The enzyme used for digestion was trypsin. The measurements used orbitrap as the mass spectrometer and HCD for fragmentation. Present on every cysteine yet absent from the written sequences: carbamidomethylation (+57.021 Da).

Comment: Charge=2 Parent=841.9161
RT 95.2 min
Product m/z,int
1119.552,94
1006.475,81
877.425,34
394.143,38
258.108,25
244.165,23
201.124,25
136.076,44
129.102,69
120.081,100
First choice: FDMAVLEAYEPIER [35%]
Observed mass: 1681.818 Da
Peak identities:
- 120.08: immonium F
- 136.08: immonium Y
- 394.14: b3
- 877.43: b8
- 1006.48: y8
- 1119.55: y9